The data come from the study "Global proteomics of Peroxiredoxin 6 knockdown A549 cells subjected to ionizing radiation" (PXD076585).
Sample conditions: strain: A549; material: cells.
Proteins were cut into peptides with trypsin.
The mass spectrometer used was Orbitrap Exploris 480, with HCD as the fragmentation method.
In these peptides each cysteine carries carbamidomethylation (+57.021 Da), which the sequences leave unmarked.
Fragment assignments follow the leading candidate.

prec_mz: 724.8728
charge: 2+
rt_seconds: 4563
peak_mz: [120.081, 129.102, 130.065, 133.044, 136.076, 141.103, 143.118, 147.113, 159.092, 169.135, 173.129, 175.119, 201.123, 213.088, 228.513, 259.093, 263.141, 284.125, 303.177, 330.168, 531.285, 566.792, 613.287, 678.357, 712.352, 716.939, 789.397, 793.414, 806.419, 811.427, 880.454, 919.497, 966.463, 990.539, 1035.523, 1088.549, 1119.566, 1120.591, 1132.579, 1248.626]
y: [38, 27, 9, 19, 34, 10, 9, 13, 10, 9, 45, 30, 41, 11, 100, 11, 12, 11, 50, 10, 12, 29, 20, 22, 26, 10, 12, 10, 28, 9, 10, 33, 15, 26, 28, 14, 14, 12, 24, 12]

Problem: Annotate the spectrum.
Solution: y1+ (175.119), y2+ (303.177), y4+ (531.285), y5+ (678.357), y6+ (806.419), y7+ (919.497), y8+ (990.539), y9+ (1119.566), y10+ (1248.626), b2+ (201.123), b3+ (330.168), y6-NH3+ (789.397), a2+ (173.129), EE internal (259.093), imm. F (120.081)

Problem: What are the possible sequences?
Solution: SLEEAIQFIN[Deamidated]QR 98%

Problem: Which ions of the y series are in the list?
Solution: y1, y2, y4, y5, y6, y7, y8, y9 and y10.

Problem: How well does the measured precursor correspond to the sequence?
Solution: Computed m/z 724.8726, giving +0.2 ppm error.

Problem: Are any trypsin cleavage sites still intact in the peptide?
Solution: Missed cleavages: none.